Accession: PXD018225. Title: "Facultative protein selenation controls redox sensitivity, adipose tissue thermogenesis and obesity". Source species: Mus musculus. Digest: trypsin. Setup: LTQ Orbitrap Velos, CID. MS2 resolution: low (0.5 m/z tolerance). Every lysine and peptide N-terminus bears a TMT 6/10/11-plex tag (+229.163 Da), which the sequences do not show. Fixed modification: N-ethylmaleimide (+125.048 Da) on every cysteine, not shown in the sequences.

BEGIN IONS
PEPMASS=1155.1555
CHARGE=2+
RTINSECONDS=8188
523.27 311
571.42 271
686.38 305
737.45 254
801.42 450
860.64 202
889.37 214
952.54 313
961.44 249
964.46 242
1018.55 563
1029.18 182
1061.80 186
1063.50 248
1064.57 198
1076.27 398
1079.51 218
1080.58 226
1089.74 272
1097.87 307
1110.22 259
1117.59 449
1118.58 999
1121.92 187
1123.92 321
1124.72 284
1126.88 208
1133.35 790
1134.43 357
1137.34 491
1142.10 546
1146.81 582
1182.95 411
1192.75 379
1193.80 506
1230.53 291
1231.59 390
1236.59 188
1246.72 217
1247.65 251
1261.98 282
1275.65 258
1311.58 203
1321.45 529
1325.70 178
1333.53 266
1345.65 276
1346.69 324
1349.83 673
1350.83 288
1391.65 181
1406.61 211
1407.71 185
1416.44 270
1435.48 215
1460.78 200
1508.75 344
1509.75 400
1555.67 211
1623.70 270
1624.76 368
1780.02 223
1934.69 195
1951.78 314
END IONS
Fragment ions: 523.27 (y2) | 737.45 (y4) | 1079.51 (y7) | 1192.75 (y8) | 860.64 (b5) | 961.44 (b6) | 1018.55 (b7) | 1117.59 (b8) | 1230.53 (b9) | 1061.80 (y7-18) | 1555.67 (b12-17)
Possible sequences:
1. ETACTTGVLQTLTLFK	strong, 90%
Molecular formula: C98[13C]8H175N21[15N]2O31S | Theoretical neutral mass: 2308.2754 Da | Precursor error: +9.1 ppm | Matched intensity: 16% | Bond coverage: 7 of 15 | Measured neutral mass: 2308.296 Da